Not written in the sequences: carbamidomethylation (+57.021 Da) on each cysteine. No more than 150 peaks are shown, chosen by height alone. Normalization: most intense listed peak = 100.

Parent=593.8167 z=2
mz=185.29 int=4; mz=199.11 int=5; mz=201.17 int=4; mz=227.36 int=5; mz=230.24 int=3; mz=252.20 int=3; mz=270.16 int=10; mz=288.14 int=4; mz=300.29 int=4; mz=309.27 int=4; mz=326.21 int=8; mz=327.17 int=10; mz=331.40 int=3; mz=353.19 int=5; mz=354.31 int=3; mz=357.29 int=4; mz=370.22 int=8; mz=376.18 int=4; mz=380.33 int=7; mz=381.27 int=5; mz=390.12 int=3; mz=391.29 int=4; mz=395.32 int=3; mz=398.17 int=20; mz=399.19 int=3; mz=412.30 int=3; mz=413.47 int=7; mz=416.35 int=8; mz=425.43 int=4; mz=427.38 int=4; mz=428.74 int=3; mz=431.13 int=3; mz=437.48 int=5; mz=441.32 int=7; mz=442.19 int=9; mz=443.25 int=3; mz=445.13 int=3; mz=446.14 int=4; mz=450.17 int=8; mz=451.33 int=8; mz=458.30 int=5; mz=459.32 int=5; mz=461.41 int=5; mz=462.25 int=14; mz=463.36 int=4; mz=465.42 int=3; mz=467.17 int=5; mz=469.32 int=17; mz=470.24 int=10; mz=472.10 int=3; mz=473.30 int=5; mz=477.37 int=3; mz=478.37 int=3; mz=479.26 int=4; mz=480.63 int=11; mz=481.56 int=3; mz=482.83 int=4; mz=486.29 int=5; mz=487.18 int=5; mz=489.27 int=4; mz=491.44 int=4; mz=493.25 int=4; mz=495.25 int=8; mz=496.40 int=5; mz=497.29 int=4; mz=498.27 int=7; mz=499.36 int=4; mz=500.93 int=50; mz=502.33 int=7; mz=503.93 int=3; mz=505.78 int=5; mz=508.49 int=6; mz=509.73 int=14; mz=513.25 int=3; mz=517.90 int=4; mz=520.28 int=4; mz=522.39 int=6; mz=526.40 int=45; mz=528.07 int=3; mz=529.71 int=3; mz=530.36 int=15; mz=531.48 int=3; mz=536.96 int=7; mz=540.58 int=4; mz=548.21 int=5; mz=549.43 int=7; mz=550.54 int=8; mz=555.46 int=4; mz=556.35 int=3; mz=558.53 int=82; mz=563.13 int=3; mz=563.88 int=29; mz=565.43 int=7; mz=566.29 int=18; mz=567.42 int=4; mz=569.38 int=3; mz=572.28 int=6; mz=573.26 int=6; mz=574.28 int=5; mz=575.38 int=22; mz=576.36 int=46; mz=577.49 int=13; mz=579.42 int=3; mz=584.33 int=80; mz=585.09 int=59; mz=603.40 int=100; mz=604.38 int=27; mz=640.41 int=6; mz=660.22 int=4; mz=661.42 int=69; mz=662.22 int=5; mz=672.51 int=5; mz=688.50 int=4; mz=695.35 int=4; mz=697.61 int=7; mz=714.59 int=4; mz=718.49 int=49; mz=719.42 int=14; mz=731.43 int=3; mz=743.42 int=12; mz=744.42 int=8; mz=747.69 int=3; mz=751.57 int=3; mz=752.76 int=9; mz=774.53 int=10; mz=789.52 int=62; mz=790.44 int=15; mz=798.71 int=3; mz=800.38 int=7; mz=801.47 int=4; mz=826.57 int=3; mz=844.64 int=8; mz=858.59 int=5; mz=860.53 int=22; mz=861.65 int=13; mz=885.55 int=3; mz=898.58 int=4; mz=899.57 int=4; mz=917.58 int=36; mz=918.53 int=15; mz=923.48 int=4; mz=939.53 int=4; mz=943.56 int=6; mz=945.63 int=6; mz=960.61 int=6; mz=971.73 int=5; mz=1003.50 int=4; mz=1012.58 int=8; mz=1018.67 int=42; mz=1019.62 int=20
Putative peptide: APTGAADPFALR
How sure: 99%
Modifications: none | Monoisotopic mass: 1185.6142 Da | Mass error: +3.9 ppm | Matched intensity: 42% | Bond coverage: 8 of 11 | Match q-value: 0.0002 | Protein match: Glycine--tRNA ligase beta subunit (glyS, Q1D7R9) | Residues: 470-481
Fragment annotation:
- b3-H2O+, 252.20
- b3+, 270.16
- b4-H2O+, 309.27
- b4+, 327.17
- b5-H2O+, 380.33
- b5+, 398.17
- b5+ isotope, 399.19
- b6-H2O+, 451.33
- b6+, 469.32
- y11++, 558.53
- b7-H2O+, 566.29
- b7-H2O+ isotope, 567.42
- b7+, 584.33
- y5+, 603.40
- y5+ isotope, 604.38
- y6+, 718.49
- y6+ isotope, 719.42
- y7+, 789.52
- y7+ isotope, 790.44
- y8+, 860.53
- y8+ isotope, 861.65
- y9+, 917.58
- y9+ isotope, 918.53
- b11+, 1012.58
- y10+, 1018.67
- y10+ isotope, 1019.62

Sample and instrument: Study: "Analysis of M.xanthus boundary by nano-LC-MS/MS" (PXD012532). Source organism: Myxococcus xanthus DK 1622. Proteomics of Myxococcus xanthus colony boundaries formed between wild-type DK1622 and the incompatible immunity mutant ΔMXAN_0049 on agar plates. Cells from the boundary zone are compared with cells from non-boundary interaction zones (DK1622 against DK1622 and ΔMXAN_0049 against ΔMXAN_0049), with three biological replicates each. Protease used: trypsin. The fragmentation method was CID, and the measurements were made on LTQ Orbitrap Velos. Fragments were measured at unit resolution, so match them within 0.5 m/z.